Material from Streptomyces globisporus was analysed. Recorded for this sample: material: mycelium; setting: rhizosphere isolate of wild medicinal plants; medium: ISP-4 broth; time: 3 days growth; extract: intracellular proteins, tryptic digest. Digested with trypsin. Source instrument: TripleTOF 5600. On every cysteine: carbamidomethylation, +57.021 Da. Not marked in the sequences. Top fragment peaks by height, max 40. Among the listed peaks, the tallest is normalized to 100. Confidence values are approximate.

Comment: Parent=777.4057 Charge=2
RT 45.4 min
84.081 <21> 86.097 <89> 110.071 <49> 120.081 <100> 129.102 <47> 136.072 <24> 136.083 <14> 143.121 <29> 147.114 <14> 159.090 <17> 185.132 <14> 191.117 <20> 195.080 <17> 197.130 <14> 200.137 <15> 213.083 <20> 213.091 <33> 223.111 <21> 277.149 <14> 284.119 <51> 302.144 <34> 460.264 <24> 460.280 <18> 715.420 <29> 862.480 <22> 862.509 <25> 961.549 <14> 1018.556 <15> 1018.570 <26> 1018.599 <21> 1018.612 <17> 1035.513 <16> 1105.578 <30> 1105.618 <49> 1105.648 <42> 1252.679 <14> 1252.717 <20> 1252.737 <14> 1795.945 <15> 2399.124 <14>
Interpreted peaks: imm. K-NH3 = 84.081; imm. L/I = 86.097; imm. F = 120.081; y1-H2O = 129.102; y1 = 147.114; b2-H2O = 213.091; y4 = 460.280; y8 = 862.509; y10 = 1018.599
Call: ETAFSGVFGVVEALK
Chance of being right: 90%
Competing matches: none found
Calculated mass: 1552.8137 Da | Matched intensity: 34% | Cleavages seen: 4 of 14 | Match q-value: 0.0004 | Order not fixed by the main ion series: E1-S5, G6-V7, F8-V11, E12-L14